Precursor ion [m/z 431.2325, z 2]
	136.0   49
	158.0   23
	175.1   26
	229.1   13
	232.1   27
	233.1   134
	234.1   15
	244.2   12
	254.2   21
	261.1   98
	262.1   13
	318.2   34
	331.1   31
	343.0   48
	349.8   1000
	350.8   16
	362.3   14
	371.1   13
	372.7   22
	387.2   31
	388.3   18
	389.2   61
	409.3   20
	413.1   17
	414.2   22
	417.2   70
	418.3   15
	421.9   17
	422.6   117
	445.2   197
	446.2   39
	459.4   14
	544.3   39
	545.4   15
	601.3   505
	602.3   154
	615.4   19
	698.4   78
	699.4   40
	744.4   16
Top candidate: YPGVNVGR
Certainty: 99%
Modified residues: none | Chemical formula: C38H60N12O11 | Precursor mass error: -0.0 ppm | Share of listed intensity explained: 83% | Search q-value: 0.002 | Protein match: Large ribosomal subunit protein bL27 (rpmA, A0A7V9Z410) | Position in protein: 54-61 | Species: Thermaerobacillus caldiproteolyticus | Precursor neutral mass: 860.450 Da | Termini: one end was not made by the enzyme | Stretches of unproven order: none
Peaks accounted for:
175.1  y1
232.1  y2
331.1  y3
445.2  y4
544.3  y5
601.3  y6
698.4  y7
349.8  y7^2+
261.1  b2
318.2  b3
417.2  b4
158.0  y1-NH3
233.1  a2
389.2  a4
418.3  b4 13C
446.2  y4 13C
545.4  y5 13C
602.3  y6 13C
699.4  y7 13C

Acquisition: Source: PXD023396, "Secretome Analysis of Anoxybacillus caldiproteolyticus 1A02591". The origin of the sample is Thermaerobacillus caldiproteolyticus. Sample details: strain: 1A02591; material: culture supernatant (secretome); medium: casein medium (0.3% casein, 0.2% yeast extract, artificial seawater, pH 7.5); time: 12 h growth at 55°C; extract: TCA/acetone precipitated proteins, trypsin digest; genome: JAEILW000000000. Digestion: trypsin. Spectra were recorded on LTQ Orbitrap Elite using CID fragmentation. Fragment m/z values are accurate only to about 0.5.